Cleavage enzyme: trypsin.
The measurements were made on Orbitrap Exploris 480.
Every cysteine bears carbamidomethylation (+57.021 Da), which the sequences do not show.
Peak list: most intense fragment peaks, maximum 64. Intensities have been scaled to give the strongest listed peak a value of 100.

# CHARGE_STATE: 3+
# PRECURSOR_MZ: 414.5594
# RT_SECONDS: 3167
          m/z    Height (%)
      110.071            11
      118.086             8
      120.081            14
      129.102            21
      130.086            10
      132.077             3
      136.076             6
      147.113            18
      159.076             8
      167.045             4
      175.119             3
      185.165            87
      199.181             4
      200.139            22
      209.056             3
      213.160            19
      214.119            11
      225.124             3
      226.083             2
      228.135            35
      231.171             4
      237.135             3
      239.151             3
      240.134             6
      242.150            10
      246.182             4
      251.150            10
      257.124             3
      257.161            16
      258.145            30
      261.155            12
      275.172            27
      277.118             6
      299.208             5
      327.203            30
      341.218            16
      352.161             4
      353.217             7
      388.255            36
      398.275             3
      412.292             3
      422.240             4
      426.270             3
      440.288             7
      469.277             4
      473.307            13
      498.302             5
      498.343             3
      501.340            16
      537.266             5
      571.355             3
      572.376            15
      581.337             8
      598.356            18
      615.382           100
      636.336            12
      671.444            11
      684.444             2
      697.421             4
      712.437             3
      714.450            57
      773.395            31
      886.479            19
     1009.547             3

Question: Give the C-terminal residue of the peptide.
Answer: Lysine (K).

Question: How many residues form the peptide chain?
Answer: A total of 10 residues.

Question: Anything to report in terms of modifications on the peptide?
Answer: Negative.

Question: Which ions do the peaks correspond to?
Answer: [(773.40, "y6"), (258.15, "y2-NH3"), (275.17, "y2"), (129.10, "y1-H2O"), (886.48, "y7"), (147.11, "y1"), (257.16, "y2-H2O"), (120.08, "immonium F"), (636.34, "y5"), (110.07, "immonium H"), (130.09, "y1-NH3"), (537.27, "y4"), (422.24, "y3"), (469.28, "b4"), (352.16, "int. HVD"), (226.08, "b2-NH3")]

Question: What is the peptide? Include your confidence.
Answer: NQILHVDFQK - 99%

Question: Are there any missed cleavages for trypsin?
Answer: No site was missed.

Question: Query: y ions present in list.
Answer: y1, y2, y3, y4, y5, y6 and y7.

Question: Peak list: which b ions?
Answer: b4.

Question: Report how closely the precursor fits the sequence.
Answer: Theoretical m/z = 414.5594, thus error = 0.0 ppm.